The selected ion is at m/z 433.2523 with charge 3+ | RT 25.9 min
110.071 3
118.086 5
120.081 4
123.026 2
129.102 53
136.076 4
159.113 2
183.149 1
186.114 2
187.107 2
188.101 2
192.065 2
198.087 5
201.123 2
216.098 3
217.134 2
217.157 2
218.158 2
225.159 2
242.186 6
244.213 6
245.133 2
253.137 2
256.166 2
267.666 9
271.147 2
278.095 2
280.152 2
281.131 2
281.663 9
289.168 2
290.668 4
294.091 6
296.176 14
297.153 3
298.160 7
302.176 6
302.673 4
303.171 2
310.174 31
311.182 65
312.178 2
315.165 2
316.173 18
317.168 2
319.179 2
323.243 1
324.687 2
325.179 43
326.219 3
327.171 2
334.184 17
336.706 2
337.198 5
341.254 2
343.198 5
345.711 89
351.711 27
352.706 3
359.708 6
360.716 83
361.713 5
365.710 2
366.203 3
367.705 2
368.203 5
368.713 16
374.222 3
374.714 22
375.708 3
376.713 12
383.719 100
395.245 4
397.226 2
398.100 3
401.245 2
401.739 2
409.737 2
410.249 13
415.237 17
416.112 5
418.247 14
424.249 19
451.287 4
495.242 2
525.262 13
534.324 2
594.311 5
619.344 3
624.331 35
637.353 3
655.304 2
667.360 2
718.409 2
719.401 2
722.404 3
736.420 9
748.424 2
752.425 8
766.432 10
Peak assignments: 736.420 is y7 | 619.344 is b6 | 718.409 is b7 +V | 120.081 is Imm-F
Best candidate: TFVTLGVFTSII, probability 0.45
Precursor neutral mass: 1296.735 Da

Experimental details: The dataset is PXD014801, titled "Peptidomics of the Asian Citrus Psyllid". Organism(s): Diaphorina citri. A protease was not used on the sample before the peptides were measured. The mass spectrometer was Orbitrap Fusion Lumos.